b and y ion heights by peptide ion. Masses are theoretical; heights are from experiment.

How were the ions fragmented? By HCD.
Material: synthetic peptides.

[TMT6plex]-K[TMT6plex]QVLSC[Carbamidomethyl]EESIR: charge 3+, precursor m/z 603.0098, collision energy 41
175.119	100	y1+
288.203	13	y2+
294.218	33	b1++
358.247	96	b2++
375.235	50	y3+
407.781	76	b3++
464.323	43	b4++
504.278	39	y4+
507.839	42	b5++
587.428	11	b1+
587.855	31	b6++
633.320	14	y5+
652.376	67	b7++
715.487	15	b2+
716.897	44	b8++
760.413	16	b9++
793.351	19	y6+
814.555	9	b3+
880.383	59	y7+
927.639	7	b4+
993.467	47	y8+
1014.671	4	b5+
1092.535	23	y9+
1220.594	30	y10+
1303.744	2	b7+

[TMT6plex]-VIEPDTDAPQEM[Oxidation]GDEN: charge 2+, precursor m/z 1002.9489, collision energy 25
262.103	2	y2+
329.239	5	b1+
434.152	4	y4+
442.323	11	b2+
571.365	35	b3+
581.187	12	y5+
710.230	8	y6+
783.445	8	b5+
884.493	5	b6+
935.341	48	y8+
999.520	30	b7+
1006.378	5	y9+
1070.557	100	b8+
1167.609	2	b9+
1295.668	11	b10+
1424.711	9	b11+
1434.533	2	y13+
1571.746	2	b12+

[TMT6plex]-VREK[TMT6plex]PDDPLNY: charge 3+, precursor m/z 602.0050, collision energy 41
182.081	16	y1+
243.174	5	b2++
296.124	7	y2+
307.695	4	b3++
329.239	7	b1+
485.340	4	b2+
486.324	9	b4++
534.850	5	b5++
592.364	56	b6++
614.382	18	b3+
649.877	100	b7++
698.403	9	b8++
754.945	2	b9++

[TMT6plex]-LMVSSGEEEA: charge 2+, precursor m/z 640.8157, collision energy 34
219.098	9	y2+
343.254	21	b1+
348.140	3	y3+
474.295	48	b2+
573.363	74	b3+
660.395	57	b4+
747.427	40	b5+
804.449	63	b6+
933.491	100	b7+
1062.534	54	b8+